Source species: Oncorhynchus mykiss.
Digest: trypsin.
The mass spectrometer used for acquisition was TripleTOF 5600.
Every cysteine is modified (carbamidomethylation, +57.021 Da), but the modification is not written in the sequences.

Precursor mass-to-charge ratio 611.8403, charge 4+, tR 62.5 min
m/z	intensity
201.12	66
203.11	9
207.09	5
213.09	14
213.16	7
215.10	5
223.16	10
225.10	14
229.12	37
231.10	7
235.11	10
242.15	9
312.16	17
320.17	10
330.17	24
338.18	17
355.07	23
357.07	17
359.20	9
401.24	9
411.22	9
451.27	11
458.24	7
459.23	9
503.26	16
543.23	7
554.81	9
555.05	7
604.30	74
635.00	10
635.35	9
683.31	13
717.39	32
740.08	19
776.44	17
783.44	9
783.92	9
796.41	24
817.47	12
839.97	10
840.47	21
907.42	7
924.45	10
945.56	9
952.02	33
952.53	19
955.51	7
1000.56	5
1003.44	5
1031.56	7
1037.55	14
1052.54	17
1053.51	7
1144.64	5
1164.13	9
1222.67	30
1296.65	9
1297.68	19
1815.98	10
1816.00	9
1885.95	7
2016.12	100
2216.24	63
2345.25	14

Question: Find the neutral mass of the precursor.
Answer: Mass (neutral) 2443.332 Da, computed as (m/z − 1.00728) × 4.

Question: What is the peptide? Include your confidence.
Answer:
  VETVLSHILRPFPTHITQAER (high)

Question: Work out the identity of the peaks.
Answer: 2016.12 = y17, 604.30 = y5, 201.12 = a2, 2216.24 = y19, 229.12 = b2, 952.02 = y16^2+, 717.39 = y6, 1222.67 = precursor^2+, 330.17 = b3, 1052.54 = y9, 503.26 = y4, 2345.25 = y20, 451.27 = internal LSHI, 839.97 = y14^2+, 783.44 = y13^2+, 1816.00 = y15, 1296.65 = y11, 401.24 = internal TVLS, 1164.13 = y20-18^2+, 359.20 = y6^2+, 955.51 = y8, 213.16 = internal VL, 231.10 = internal ET

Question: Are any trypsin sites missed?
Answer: Zero.

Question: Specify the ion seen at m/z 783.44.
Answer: The peak at m/z 783.44 comes from y13^2+, that is, the last 13 residues (LRPFPTHITQAER), charge 2+.

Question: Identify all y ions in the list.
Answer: y4, y5, y6, y8, y9, y11, y13, y14, y15, y16, y17, y19 and y20.